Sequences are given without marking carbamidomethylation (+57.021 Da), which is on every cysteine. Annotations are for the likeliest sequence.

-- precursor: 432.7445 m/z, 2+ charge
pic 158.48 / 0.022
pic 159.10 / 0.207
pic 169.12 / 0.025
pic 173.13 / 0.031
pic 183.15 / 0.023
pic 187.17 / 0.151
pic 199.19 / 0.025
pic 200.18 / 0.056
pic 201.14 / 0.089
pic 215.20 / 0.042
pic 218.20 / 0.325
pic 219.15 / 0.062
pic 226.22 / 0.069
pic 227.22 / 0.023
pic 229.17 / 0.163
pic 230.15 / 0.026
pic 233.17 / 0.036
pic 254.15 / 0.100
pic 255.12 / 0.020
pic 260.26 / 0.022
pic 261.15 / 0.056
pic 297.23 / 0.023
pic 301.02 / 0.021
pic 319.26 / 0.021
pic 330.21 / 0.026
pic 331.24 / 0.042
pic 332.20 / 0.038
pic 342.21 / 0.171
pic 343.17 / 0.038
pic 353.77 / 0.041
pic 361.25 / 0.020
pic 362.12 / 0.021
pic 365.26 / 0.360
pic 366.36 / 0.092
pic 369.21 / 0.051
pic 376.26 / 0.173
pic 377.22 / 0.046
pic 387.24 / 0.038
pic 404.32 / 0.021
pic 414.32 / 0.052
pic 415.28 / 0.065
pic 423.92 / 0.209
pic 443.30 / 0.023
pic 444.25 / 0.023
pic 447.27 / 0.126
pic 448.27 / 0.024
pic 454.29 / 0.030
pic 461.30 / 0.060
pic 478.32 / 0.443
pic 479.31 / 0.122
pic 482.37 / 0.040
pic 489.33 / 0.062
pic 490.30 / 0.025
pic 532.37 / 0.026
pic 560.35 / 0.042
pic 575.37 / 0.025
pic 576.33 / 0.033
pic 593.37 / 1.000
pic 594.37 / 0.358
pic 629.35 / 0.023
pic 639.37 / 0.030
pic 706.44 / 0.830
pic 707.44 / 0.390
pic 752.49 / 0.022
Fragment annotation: 218.20 -> y2 +AK, 365.26 -> y3 +F, 478.32 -> y4 +L, 593.37 -> y5 +D, 706.44 -> y6 +L, 159.10 -> b2 +GT, 387.24 -> b4 +LD, 200.18 -> y2-18, 201.14 -> y2-17, 461.30 -> y4-17, 575.37 -> y5-18, 576.33 -> y5-17, 254.15 -> b3-18, 369.21 -> b4-18, 482.37 -> b5-18, 629.35 -> b6-18, 423.92 -> p-18(2+), 366.36 -> y3+i, 479.31 -> y4+i, 594.37 -> y5+i, 707.44 -> y6+i
Candidate: GTLDLFAK (prob. 0.99)
Mods: none; Calculated mass: 863.4753 Da; Precursor error: -0.9 ppm; Explained intensity: 70%; Bond coverage: 5 of 7; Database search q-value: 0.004; Neutral mass: 863.474 Da

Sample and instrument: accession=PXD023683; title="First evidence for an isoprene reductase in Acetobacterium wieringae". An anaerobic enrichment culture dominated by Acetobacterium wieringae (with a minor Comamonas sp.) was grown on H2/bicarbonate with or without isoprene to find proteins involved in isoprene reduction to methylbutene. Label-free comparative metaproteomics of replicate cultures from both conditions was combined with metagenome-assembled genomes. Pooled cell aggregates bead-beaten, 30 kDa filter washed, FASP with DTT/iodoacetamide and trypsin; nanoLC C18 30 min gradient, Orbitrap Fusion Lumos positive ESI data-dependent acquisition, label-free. Sample details: organism: enrichment culture (Acetobacterium wieringae and Comamonas sp.); material: cells; medium: H2/bicarbonate minimal medium; treatment: isoprene; time: 10 days. Digestion protease: trypsin. Measured on Orbitrap Fusion Lumos (HCD). Fragment tolerance: 0.5 m/z.